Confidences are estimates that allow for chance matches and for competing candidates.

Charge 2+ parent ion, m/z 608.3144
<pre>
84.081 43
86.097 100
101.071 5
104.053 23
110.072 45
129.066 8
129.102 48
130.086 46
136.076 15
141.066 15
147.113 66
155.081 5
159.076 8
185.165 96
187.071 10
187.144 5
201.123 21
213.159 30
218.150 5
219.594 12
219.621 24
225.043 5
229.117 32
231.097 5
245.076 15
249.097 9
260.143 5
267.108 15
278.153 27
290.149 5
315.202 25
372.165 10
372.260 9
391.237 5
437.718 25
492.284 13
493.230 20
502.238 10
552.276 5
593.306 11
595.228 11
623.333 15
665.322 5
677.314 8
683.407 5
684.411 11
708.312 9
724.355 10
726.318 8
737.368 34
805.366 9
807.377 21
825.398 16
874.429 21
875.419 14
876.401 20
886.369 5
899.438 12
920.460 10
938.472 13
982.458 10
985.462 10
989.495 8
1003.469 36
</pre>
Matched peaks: 147.11 y1 +K | 278.15 y2 +M | 391.24 y3 +L | 492.28 y4 +T | 737.37 y6 +NM | 874.43 y7 +H | 437.72 y7^2+ | 1003.47 y8 +E | 502.24 y8^2+ | 213.16 b2 +LV | 593.31 b5 +EHN | 825.40 b7 +MT | 938.47 b8 +L | 129.10 y1-18 | 130.09 y1-17 | 260.14 y2-18 | 985.46 y8-18 | 493.23 y8-18^2+ | 807.38 b7-18 | 920.46 b8-18 | 185.17 a2 | 201.12 VE-28 internal | 229.12 VE internal | 249.10 EH-18 internal | 267.11 EH internal | 84.08 imm K-17 | 86.10 imm L/I | 104.05 imm M | 110.07 imm H
Suggested sequence: LVEHNMTLMK
Assignment confidence: confident, 99%
PTMs: none | Calculated mass: 1214.6152 Da | Error: -0.7 ppm | Explained intensity: 71% | Source protein: Proline dehydrogenase 1, mitochondrial (slgA, Q04499) | Protein's organism: Drosophila melanogaster | Observed mass: 1214.614 Da

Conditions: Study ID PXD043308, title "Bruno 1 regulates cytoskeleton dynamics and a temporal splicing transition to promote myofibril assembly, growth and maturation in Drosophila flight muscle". organism=Drosophila melanogaster. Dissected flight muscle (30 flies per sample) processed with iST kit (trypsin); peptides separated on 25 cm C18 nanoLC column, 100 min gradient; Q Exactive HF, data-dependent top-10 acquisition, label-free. Experimental condition: material: flight muscle. Peptides were generated by digestion with trypsin. Setup: Q Exactive HF, HCD.